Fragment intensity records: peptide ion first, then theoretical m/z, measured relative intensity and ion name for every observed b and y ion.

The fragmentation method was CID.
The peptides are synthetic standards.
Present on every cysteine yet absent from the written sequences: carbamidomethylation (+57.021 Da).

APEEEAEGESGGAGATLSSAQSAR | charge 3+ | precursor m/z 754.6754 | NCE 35
ion 246.156: 3.4 [y2]
ion 298.140: 3.0 [b3]
ion 310.162: 1.1 [y6^2]
ion 333.188: 10.1 [y3]
ion 410.220: 0.3 [y8^2]
ion 427.182: 4.7 [b4]
ion 461.247: 7.6 [y4]
ion 496.262: 1.0 [y10^2]
ion 532.284: 13.7 [y5]
ion 556.225: 17.9 [b5]
ion 560.291: 2.5 [y12^2]
ion 588.802: 5.3 [y13^2]
ion 617.313: 1.5 [y14^2]
ion 619.316: 30.2 [y6]
ion 627.262: 19.9 [b6]
ion 706.348: 100.0 [y7]
ion 725.350: 22.3 [y16^2]
ion 756.305: 34.2 [b7]
ion 813.326: 39.7 [b8]
ion 818.382: 3.1 [y18^2]
ion 819.432: 5.8 [y8]
ion 918.422: 2.1 [y20^2]
ion 920.480: 5.0 [y9]
ion 942.369: 27.8 [b9]
ion 991.517: 0.7 [y10]
ion 1029.401: 12.6 [b10]
ion 1048.538: 2.2 [y11]
ion 1086.422: 6.2 [b11]
ion 1095.991: 0.4 [y23^2]
ion 1143.444: 17.8 [b12]
ion 1176.597: 1.4 [y13]
ion 1214.481: 19.2 [b13]
ion 1271.502: 8.0 [b14]
ion 1342.539: 1.5 [b15]
ion 1443.587: 1.7 [b16]

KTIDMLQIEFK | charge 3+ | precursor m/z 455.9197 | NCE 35
ion 147.113: 1.8 [y1]
ion 172.121: 0.1 [b3^2]
ion 212.116: 0.4 [y3^2]
ion 230.150: 1.0 [b2]
ion 268.658: 14.0 [y4^2]
ion 294.181: 13.6 [y2]
ion 295.154: 6.9 [b5^2]
ion 332.687: 32.1 [y5^2]
ion 343.234: 6.9 [b3]
ion 351.696: 55.5 [b6^2]
ion 389.229: 9.5 [y6^2]
ion 415.726: 47.5 [b7^2]
ion 423.224: 27.3 [y3]
ion 458.261: 0.5 [b4]
ion 472.268: 8.7 [b8^2]
ion 512.263: 3.3 [y8^2]
ion 536.308: 100.0 [y4]
ion 568.805: 0.5 [y9^2]
ion 589.301: 81.1 [b5]
ion 610.323: 11.7 [b10^2]
ion 619.328: 2.3 [y10^2]
ion 664.366: 80.7 [y5]
ion 702.385: 33.3 [b6]
ion 777.451: 4.5 [y6]
ion 830.444: 12.2 [b7]
ion 908.491: 0.2 [y7]
ion 943.528: 0.2 [b8]
ion 1023.518: 0.1 [y8]
ion 1072.571: 0.2 [b9]

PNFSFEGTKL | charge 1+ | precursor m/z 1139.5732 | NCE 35
ion 359.171: 7.6 [b3]
ion 361.245: 0.3 [y3]
ion 418.266: 4.3 [y4]
ion 446.203: 3.4 [b4]
ion 547.309: 10.8 [y5]
ion 593.272: 6.0 [b5]
ion 694.377: 16.5 [y6]
ion 722.314: 37.0 [b6]
ion 779.336: 11.7 [b7]
ion 781.409: 14.8 [y7]
ion 880.384: 24.4 [b8]
ion 928.477: 21.3 [y8]
ion 1008.479: 100.0 [b9]
ion 1042.520: 8.3 [y9]

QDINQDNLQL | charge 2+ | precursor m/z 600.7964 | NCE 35
ion 244.093: 8.7 [b2]
ion 260.160: 18.5 [y2]
ion 357.177: 36.6 [b3]
ion 373.245: 64.3 [y3]
ion 471.220: 88.6 [b4]
ion 487.287: 100.0 [y4]
ion 714.305: 8.0 [b6]
ion 730.373: 5.6 [y6]
ion 828.348: 9.3 [b7]
ion 844.416: 4.1 [y7]
ion 941.432: 21.6 [b8]
ion 957.500: 4.7 [y8]
ion 1069.491: 11.5 [b9]
ion 1072.527: 23.8 [y9]

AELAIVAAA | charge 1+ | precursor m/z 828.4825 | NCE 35
ion 314.171: 0.8 [b3]
ion 331.198: 0.2 [y4]
ion 385.208: 2.3 [b4]
ion 444.282: 0.5 [y5]
ion 498.292: 7.0 [b5]
ion 515.319: 0.3 [y6]
ion 597.361: 18.3 [b6]
ion 628.403: 0.8 [y7]
ion 668.398: 38.8 [b7]
ion 739.435: 100.0 [b8]
ion 757.445: 1.6 [y8]

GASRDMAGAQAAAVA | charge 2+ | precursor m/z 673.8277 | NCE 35
ion 189.123: 0.1 [y2]
ion 216.098: 0.1 [b3]
ion 260.160: 0.7 [y3]
ion 331.198: 0.9 [y4]
ion 345.155: 0.5 [b7^2]
ion 372.199: 0.6 [b4]
ion 402.235: 0.9 [y5]
ion 409.185: 0.7 [b9^2]
ion 473.214: 1.5 [b10^2]
ion 487.226: 0.9 [b5]
ion 508.733: 4.7 [b11^2]
ion 530.293: 3.3 [y6]
ion 544.251: 19.3 [b12^2]
ion 566.282: 5.2 [y12^2]
ion 579.770: 68.6 [b13^2]
ion 601.330: 2.0 [y7]
ion 618.266: 2.1 [b6]
ion 629.304: 100.0 [b14^2]
ion 645.317: 2.6 [y14^2]
ion 658.352: 3.0 [y8]
ion 689.304: 1.0 [b7]
ion 729.389: 1.2 [y9]
ion 746.325: 1.3 [b8]
ion 817.362: 3.3 [b9]
ion 860.429: 0.1 [y10]
ion 945.421: 4.3 [b10]
ion 1016.458: 3.0 [b11]
ion 1087.495: 3.6 [b12]
ion 1158.532: 2.9 [b13]
ion 1218.590: 0.1 [y13]

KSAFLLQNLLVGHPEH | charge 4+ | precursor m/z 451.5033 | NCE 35
ion 143.063: 0.2 [y2^2]
ion 144.089: 0.1 [b3^2]
ion 156.077: 10.1 [y1]
ion 216.134: 0.7 [b2]
ion 260.119: 1.2 [y4^2]
ion 263.473: 1.2 [y7^3]
ion 274.166: 2.2 [b5^2]
ion 285.119: 1.4 [y2]
ion 287.171: 1.7 [b3]
ion 288.630: 4.1 [y5^2]
ion 301.168: 1.9 [y8^3]
ion 330.708: 27.3 [b6^2]
ion 338.164: 15.0 [y6^2]
ion 339.182: 10.5 [y9^3]
ion 381.868: 29.8 [y10^3]
ion 382.172: 29.8 [y3]
ion 394.706: 100.0 [y7^2]
ion 394.737: 100.0 [b7^2]
ion 419.563: 29.6 [y11^3]
ion 434.240: 20.2 [b4]
ion 451.248: 0.1 [y8^2]
ion 451.758: 0.1 [b8^2]
ion 457.258: 3.2 [y12^3]
ion 506.281: 3.5 [y13^3]
ion 506.965: 3.4 [b14^3]
ion 508.270: 77.9 [y9^2]
ion 508.300: 77.9 [b9^2]
ion 547.324: 56.6 [b5]
ion 549.979: 4.1 [b15^3]
ion 564.842: 29.6 [b10^2]
ion 572.299: 52.1 [y10^2]
ion 576.253: 10.6 [y5]
ion 614.377: 1.6 [b11^2]
ion 628.841: 13.8 [y11^2]
ion 660.408: 20.4 [b6]
ion 675.321: 7.7 [y6]
ion 685.383: 1.2 [y12^2]
ion 711.417: 0.5 [b13^2]
ion 758.917: 1.2 [y13^2]
ion 759.943: 0.5 [b14^2]
ion 788.405: 5.8 [y7]
ion 788.466: 5.8 [b7]
ion 794.436: 0.1 [y14^2]
ion 824.464: 0.1 [b15^2]
ion 901.489: 0.6 [y8]
ion 902.509: 2.6 [b8]
ion 1015.532: 0.1 [y9]
ion 1015.594: 0.1 [b9]
ion 1128.678: 0.1 [b10]